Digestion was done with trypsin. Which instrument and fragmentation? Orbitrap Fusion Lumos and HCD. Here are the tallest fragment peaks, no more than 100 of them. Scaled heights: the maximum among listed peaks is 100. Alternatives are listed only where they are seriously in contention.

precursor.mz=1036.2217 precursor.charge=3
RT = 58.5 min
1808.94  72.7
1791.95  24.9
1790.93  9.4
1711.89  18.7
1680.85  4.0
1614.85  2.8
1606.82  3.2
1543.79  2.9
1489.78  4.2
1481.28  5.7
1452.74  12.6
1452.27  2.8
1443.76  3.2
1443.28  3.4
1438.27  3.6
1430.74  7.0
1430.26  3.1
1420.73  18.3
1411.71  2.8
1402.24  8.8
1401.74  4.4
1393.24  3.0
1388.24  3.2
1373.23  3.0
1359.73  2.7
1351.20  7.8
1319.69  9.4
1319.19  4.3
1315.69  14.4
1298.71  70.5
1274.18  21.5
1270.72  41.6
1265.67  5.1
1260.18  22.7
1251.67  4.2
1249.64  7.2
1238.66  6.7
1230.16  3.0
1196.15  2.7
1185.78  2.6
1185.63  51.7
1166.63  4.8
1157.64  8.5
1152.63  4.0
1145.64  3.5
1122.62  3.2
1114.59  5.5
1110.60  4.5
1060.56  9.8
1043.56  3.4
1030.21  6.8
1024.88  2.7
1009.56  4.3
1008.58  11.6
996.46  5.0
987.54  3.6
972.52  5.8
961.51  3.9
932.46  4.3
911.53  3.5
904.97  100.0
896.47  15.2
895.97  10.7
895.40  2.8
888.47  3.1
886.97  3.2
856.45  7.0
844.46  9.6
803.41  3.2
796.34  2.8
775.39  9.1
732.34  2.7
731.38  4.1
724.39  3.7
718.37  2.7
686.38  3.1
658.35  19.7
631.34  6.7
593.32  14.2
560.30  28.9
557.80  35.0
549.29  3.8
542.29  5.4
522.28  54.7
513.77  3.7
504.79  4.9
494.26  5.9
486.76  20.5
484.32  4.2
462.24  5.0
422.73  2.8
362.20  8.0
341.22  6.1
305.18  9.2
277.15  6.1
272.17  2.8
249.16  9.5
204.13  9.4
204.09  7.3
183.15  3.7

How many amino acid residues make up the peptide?
The peptide is 32 residues long.

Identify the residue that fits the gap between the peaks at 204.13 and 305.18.
A residue mass of 101.05, that of threonine (T), matches the observed gap of 101.05.

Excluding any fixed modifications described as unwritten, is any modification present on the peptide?
No, nothing to report.

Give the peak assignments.
904.97 y(19) 2+, 1808.94 y(19), 1298.71 b(13), 522.28 b(10) 2+, 1185.63 b(12), 1270.72 a(13), 557.80 b(11) 2+, 560.30 y(6), 1791.95 b(18), 1274.18 b(26) 2+, 486.76 b(9) 2+, 658.35 y(14) 2+, 1711.89 y(18), 896.47 y(19)-NH3 2+, 1315.69 y(14), 593.32 b(12) 2+, 895.97 y(19)-H2O 2+, 1060.56 b(21) 2+, 844.46 b(8), 1790.93 y(19)-H2O, 204.13 y(2), 305.18 y(3), 775.39 y(9), 1402.24 b(29) 2+ 13C, 1157.64 b(23)-H2O 2+, 362.20 y(4), 856.45 y(18) 2+, 1030.21 parent-H2O 3+, 631.34 y(7), 1238.66 b(25) 2+, 494.26 internal PPALD, 972.52 b(9), 1114.59 b(11), 542.29 y(6)-H2O, 1265.67 b(26)-NH3 2+, 462.24 b(4), 1166.63 b(23) 2+, 1401.74 b(29) 2+, 731.38 b(7), 961.51 y(20) 2+, 513.77 b(10)-NH3 2+, 987.54 y(11), 1043.56 b(10), 1443.76 b(30)-NH3 2+, 888.47 y(10), 1230.16 b(25)-NH3 2+, 1373.23 b(28) 2+, 1543.79 y(16), 1614.85 y(17), 1452.27 b(30) 2+, 422.73 b(8) 2+, 718.37 y(8)

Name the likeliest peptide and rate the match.
GFTRPTAIQAAAIPPALDGRDVLGSAPTGTGK
ID confidence: 99%
Close rivals: nothing close

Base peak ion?
The signal at m/z 904.97 is annotated y(19) 2+: the last 19 residues (PPALDGRDVLGSAPTGTGK), charge 2+.

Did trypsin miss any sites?
1, located after R20.

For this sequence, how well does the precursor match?
The m/z should be 1036.2263 in theory, so the error is -4.4 ppm.

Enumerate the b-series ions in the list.
b4, b7, b8, b9, b10, b11, b12, b13, b18, b21, b23, b25, b26, b28, b29 and b30.